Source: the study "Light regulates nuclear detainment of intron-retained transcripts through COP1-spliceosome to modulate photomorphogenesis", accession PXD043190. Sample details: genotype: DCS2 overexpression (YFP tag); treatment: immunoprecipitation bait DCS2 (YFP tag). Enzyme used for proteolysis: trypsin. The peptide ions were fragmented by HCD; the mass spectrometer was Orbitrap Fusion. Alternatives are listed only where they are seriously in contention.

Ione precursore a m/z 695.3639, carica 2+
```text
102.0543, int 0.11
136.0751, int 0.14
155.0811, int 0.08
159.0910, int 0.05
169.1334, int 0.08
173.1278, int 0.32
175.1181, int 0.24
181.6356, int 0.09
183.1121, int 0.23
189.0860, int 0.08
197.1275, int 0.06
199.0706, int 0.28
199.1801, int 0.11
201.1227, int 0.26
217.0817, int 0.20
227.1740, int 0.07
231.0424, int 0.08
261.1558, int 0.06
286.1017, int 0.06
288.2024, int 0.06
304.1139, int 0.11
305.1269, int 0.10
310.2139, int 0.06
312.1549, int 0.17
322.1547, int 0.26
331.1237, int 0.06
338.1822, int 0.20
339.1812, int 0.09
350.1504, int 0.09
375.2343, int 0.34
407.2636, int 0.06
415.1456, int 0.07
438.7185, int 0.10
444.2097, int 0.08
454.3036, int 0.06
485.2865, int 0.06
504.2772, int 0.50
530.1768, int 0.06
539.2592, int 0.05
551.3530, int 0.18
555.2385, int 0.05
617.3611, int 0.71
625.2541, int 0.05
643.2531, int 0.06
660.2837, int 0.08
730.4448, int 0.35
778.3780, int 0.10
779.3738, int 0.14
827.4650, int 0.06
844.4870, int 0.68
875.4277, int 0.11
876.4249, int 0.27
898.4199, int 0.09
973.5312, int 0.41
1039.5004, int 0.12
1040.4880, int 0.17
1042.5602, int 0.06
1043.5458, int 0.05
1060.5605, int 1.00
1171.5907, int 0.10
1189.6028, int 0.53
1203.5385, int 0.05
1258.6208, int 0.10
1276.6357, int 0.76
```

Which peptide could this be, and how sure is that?
1. ISESENLLESIR | 0.99

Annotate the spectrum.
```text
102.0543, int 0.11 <imm. E>
136.0751, int 0.14 <?>
155.0811, int 0.08 <?>
159.0910, int 0.05 <?>
169.1334, int 0.08 <?>
173.1278, int 0.32 <a2>
175.1181, int 0.24 <y1>
181.6356, int 0.09 <?>
183.1121, int 0.23 <b2-H2O>
189.0860, int 0.08 <internal SE-CO>
197.1275, int 0.06 <?>
199.0706, int 0.28 <internal SE-H2O>
199.1801, int 0.11 <internal LL-CO>
201.1227, int 0.26 <b2>
217.0817, int 0.20 <internal SE>
227.1740, int 0.07 <internal LL>
231.0424, int 0.08 <?>
261.1558, int 0.06 <?>
286.1017, int 0.06 <internal SES-H2O>
288.2024, int 0.06 <y2>
304.1139, int 0.11 <internal SES>
305.1269, int 0.10 <?>
310.2139, int 0.06 <?>
312.1549, int 0.17 <b3-H2O>
322.1547, int 0.26 <?>
331.1237, int 0.06 <internal SEN>
338.1822, int 0.20 <?>
339.1812, int 0.09 <?>
350.1504, int 0.09 <?>
375.2343, int 0.34 <y3>
407.2636, int 0.06 <?>
415.1456, int 0.07 <?>
438.7185, int 0.10 <?>
444.2097, int 0.08 <internal SENL>
454.3036, int 0.06 <?>
485.2865, int 0.06 <?>
504.2772, int 0.50 <y4>
530.1768, int 0.06 <?>
539.2592, int 0.05 <?>
551.3530, int 0.18 <?>
555.2385, int 0.05 <?>
617.3611, int 0.71 <y5>
625.2541, int 0.05 <?>
643.2531, int 0.06 <b6-NH3>
660.2837, int 0.08 <b6>
730.4448, int 0.35 <y6>
778.3780, int 0.10 <?>
779.3738, int 0.14 <?>
827.4650, int 0.06 <y7-NH3>
844.4870, int 0.68 <y7>
875.4277, int 0.11 <?>
876.4249, int 0.27 <?>
898.4199, int 0.09 <?>
973.5312, int 0.41 <y8>
1039.5004, int 0.12 <?>
1040.4880, int 0.17 <?>
1042.5602, int 0.06 <y9-H2O>
1043.5458, int 0.05 <?>
1060.5605, int 1.00 <y9>
1171.5907, int 0.10 <y10-H2O>
1189.6028, int 0.53 <y10>
1203.5385, int 0.05 <?>
1258.6208, int 0.10 <y11-H2O>
1276.6357, int 0.76 <y11>
```

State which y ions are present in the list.
y1, y2, y3, y4, y5, y6, y7, y8, y9, y10 and y11.

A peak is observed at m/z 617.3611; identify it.
Peak at m/z 617.3611, assigned y5: the last 5 residues (LESIR), charge 1+.

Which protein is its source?
WIT1/2 N-terminal helical bundle domain-containing protein (AXX17_At2g28560, A0A178VW20), residues 727 to 738 (shared; other genes: 3).

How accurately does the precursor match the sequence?
The error is -1.1 ppm, given a calculated m/z of 695.3646.